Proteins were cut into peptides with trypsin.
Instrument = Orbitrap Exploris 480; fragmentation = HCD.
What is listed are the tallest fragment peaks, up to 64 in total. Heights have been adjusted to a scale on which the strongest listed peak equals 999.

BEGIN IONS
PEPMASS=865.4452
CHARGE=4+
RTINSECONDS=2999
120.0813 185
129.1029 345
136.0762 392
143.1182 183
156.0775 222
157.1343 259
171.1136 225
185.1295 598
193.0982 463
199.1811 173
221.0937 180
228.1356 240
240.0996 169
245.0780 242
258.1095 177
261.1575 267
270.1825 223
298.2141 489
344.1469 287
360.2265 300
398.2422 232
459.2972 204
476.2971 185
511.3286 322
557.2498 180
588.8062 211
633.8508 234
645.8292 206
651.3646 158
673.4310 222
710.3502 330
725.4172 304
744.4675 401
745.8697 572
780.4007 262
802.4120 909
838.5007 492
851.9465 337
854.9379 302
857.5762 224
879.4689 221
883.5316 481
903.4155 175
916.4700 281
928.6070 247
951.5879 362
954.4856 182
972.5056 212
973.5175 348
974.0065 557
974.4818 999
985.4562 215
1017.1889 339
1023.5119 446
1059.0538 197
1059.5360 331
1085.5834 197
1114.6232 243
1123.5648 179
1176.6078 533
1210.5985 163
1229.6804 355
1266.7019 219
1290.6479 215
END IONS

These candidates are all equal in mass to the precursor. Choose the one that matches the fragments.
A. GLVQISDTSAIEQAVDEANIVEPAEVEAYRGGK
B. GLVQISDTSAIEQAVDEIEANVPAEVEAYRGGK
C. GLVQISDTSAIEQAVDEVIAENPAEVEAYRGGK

(C)

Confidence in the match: confident
Ions assigned: [(129.1029, "y1-18"), (136.0762, "immonium Y"), (143.1182, "a2"), (171.1136, "b2"), (261.1575, "y3"), (270.1825, "b3"), (344.1469, "internal VDE"), (398.2422, "b4"), (511.3286, "b5"), (588.8062, "y11^2"), (645.8292, "y12^2"), (651.3646, "y6"), (710.3502, "y13^2"), (745.8697, "y14^2"), (780.4007, "y7"), (802.4120, "y15^2"), (851.9465, "y16^2"), (879.4689, "y8"), (916.4700, "y17^2"), (954.4856, "b10-18"), (972.5056, "b10"), (1023.5119, "y19^2"), (1085.5834, "b11"), (1176.6078, "y11"), (1290.6479, "y12")]
Probable second peptide in the scan: MQRPLVIIAEDVDGEALATLVVNK (3+, m/z 865.49): y3 360.2265, y4 459.2972, y6 673.4310, b6 725.4172, y7 744.4675, b7 838.5007, b8 951.5879, y12 1229.6804, b11 1266.7019